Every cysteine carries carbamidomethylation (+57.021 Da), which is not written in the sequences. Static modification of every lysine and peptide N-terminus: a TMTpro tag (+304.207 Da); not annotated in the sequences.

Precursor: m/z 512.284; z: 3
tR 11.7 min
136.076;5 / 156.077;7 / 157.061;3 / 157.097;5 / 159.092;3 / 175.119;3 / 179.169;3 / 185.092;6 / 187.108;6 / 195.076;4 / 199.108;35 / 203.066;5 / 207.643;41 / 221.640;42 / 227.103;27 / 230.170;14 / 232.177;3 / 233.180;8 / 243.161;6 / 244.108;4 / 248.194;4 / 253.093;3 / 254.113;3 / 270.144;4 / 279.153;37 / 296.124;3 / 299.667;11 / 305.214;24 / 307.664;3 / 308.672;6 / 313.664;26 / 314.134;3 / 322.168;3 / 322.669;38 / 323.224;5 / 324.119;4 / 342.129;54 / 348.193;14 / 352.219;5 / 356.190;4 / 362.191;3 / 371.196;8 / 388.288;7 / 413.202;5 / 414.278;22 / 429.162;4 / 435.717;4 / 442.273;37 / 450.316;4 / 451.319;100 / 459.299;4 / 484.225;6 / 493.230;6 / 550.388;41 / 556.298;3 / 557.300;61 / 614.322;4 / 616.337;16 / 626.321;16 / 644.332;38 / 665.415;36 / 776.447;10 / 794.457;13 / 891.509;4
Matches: {"HDSPEDVK": "99%"}
Chemical formula: C54[13C]14H109N13[15N]4O22 | Explained intensity: 79% | Bond coverage: 7 of 7 | Protein match: Stress-induced-phosphoprotein 1 (Stip1, O35814) | Position in protein: 479-486 | Protein's organism: Rattus norvegicus
Marked peaks: internal-SP-CO at 157.097; internal-SP at 185.092; internal-PE-CO at 199.108; internal-DS at 203.066; b1++ at 221.640; internal-PE at 227.103; b2++ at 279.153; internal-SPE-H2O at 296.124; intact tag at 305.214; b3-H2O++ at 313.664; internal-SPE at 314.134; b3++ at 322.669; internal-PED-H2O at 324.119; internal-PED at 342.129; b4-H2O++ at 362.191; b4++ at 371.196; a1 at 414.278; internal-DSPE at 429.162; b5++ at 435.717; b1 at 442.273; y1 at 451.319; b6-H2O++ at 484.225; b6++ at 493.230; y2 at 550.388; b2 at 557.300; a3 at 616.337; b3-H2O at 626.321; b3 at 644.332; y3 at 665.415; y4-H2O at 776.447; y4 at 794.457; y5 at 891.509

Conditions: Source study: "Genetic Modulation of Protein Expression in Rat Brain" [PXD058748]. The origin of the sample is Rattus norvegicus. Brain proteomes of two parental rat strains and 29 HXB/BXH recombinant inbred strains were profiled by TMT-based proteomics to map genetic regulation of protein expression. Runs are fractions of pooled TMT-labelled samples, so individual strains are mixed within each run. Recorded for this sample: material: whole brain. Enzyme: trypsin. How were the spectra acquired? On Orbitrap Fusion, using HCD.